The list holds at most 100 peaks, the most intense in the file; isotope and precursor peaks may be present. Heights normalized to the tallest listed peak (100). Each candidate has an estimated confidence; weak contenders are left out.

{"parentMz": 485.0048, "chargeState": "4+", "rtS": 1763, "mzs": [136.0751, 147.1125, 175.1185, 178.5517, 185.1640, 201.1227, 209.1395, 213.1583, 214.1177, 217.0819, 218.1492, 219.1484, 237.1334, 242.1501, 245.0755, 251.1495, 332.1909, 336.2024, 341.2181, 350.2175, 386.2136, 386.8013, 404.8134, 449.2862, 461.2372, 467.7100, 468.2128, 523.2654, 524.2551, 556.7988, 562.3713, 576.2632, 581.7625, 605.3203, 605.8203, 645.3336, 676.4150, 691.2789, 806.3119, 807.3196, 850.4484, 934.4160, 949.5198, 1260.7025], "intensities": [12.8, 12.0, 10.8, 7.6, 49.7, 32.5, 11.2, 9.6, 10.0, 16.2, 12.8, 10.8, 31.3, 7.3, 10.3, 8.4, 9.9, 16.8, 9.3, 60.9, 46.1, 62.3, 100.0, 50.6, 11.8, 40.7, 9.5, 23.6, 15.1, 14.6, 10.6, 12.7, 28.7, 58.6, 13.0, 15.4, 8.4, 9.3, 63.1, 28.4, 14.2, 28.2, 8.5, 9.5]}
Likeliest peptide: IVHVINVDIKDDDENAK
ID confidence: 0.99
Mods: none
Formula: C83H137N23O30
Theoretical neutral mass: 1935.9902 Da
Backbone bonds with an ion: 15 of 16
From protein: RNA polymerase II subunit A C-terminal domain phosphatase SSU72 (SSU72, P53538)
Position in protein: 136-152
Organism: Saccharomyces cerevisiae
Neutral mass: 1935.990 Da
Residues the ladder does not order: I1-V2
Labelled peaks:
* 806.3119 = y7
* 350.2175 = b3
* 449.2862 = b4
* 185.1640 = a2
* 467.7100 = y8^2+
* 201.1227 = y2-17
* 237.1334 = internal VH
* 581.7625 = y10^2+
* 807.3196 = y7 isotope
* 934.4160 = y8
* 336.2024 = internal VHV
* 217.0819 = internal DE-28
* 524.2551 = y9^2+
* 218.1492 = y2
* 576.2632 = y5
* 147.1125 = y1
* 461.2372 = y4
* 209.1395 = internal VH-28
* 562.3713 = b5
* 245.0755 = internal DE
* 214.1177 = internal NV
* 332.1909 = y3
* 213.1583 = b2
* 468.2128 = y8^2+ isotope
* 691.2789 = y6
* 676.4150 = b6

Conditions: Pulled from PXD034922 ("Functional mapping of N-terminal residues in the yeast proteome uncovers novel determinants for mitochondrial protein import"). The sample under study is from Saccharomyces cerevisiae. Experimental condition: strain: BY4741; material: cells; genotype: ARD1-protein A tagged; treatment: bait Ard1p (NatA); extract: IgG affinity purification of translating ribosomes (sel-TRAP). The proteins underwent trypsin digestion. Setup: Q Exactive, HCD.